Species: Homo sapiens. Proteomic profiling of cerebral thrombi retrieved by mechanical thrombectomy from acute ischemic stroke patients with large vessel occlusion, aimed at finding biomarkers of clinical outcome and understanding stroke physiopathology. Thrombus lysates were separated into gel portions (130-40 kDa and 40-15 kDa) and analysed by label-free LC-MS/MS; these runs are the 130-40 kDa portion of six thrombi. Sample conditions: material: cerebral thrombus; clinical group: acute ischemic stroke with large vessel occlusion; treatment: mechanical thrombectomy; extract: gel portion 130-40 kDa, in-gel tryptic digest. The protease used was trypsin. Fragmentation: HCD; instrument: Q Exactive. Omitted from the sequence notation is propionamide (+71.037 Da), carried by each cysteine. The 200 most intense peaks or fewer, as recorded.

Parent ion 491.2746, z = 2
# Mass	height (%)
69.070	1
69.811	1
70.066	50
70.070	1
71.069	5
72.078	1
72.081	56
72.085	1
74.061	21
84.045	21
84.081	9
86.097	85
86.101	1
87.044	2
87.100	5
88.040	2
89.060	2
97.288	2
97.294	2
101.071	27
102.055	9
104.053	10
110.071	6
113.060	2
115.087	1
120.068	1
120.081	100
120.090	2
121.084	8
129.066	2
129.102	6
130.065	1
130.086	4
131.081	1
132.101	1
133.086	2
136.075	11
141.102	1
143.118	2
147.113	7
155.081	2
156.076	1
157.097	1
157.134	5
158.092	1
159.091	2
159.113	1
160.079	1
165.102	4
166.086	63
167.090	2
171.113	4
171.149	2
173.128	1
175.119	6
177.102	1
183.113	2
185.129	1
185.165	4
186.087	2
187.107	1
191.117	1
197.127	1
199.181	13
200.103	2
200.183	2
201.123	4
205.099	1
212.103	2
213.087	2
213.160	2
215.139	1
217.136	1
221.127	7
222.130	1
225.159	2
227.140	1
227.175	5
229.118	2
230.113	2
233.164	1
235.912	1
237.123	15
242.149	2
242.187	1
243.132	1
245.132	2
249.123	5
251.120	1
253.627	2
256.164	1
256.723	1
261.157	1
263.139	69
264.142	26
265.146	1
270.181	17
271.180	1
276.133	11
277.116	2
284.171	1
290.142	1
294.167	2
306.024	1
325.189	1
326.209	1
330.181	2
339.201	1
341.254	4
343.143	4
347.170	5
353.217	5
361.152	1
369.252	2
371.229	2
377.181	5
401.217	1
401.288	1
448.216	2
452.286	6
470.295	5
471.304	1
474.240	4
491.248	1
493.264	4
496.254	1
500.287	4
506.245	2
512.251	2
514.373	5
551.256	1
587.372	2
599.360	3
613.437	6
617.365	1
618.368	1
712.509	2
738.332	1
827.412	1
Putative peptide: LGVVTFQAF
Estimated probability: 0.98
Could also be: n/a
Chemical formula: C48H72N10O12; Calculated mass: 980.5331 Da; Precursor error: +1.6 ppm; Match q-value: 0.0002; Protein match: Alpha-actinin-1 (ACTN1, P12814); Location: 804-812; Precursor neutral mass: 980.535 Da
Peaks accounted for:
72.081 → imm. V
74.061 → imm. T
84.045 → imm. Q-NH3
86.097 → imm. L/I
87.100 → imm. L/I M+1
101.071 → imm. Q
120.081 → imm. F
121.084 → imm. F M+1
129.102 → internal GV-CO
143.118 → a2
157.097 → internal GV
166.086 → y1
167.090 → y1 M+1
171.113 → b2
173.128 → internal VT-CO
183.113 → internal VT-H2O
200.103 → internal QA
201.123 → internal VT
221.127 → internal TF-CO
222.130 → internal TF-CO M+1
237.123 → y2
242.187 → a3
249.123 → internal TF
256.164 → internal GVV
270.181 → b3
276.133 → internal FQ
341.254 → a4
347.170 → y3-H2O
369.252 → b4
377.181 → internal TFQ
448.216 → internal TFQA
452.286 → b5-H2O
470.295 → b5
512.251 → y4
599.360 → b6-H2O
617.365 → b6